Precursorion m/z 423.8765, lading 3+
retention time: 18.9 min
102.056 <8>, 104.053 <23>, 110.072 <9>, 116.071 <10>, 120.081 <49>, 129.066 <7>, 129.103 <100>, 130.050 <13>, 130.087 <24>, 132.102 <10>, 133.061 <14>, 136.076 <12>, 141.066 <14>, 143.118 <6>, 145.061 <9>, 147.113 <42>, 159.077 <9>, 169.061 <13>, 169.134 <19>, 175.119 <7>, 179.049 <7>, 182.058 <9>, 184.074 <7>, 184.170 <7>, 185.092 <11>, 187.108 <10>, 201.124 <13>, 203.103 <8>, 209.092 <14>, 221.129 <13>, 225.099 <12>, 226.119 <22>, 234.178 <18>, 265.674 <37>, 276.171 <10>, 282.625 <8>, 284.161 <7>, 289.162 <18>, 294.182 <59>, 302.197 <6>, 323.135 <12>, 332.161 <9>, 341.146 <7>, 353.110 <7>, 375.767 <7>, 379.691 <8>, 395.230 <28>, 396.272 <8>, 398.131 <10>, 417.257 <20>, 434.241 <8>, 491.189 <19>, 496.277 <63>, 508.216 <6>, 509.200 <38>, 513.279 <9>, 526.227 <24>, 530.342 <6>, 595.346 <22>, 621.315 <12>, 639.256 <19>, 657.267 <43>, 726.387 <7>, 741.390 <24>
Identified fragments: 102.056 (a1); 104.053 (imm M); 120.081 (imm F); 129.103 (y1-H2O); 130.087 (y1-NH3); 147.113 (y1); 159.077 (a2); 169.061 (b2-H2O); 276.171 (y2-H2O); 294.182 (y2); 395.230 (y3); 398.131 (b4-H2O); 496.277 (y4); 526.227 (b5-H2O); 595.346 (y5); 657.267 (b6-H2O); 726.387 (y6)
Candidates, best first: {"EGDNKMVTTFK": "firm"}
Chemical formula: C54H88N14O19S | Calculated mass: 1268.6071 Da | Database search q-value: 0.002 | Protein match: Fatty acid-binding protein, liver (Fabp1, P12710) | Measured neutral mass: 1268.608 Da | Order not fixed by the main ion series: E1-K5

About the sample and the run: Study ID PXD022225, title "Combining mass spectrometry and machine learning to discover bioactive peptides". The sample analysed here came from Mus musculus. Was there a digestion step? No, the peptides were measured without protease treatment. Fragment ions were generated by HCD.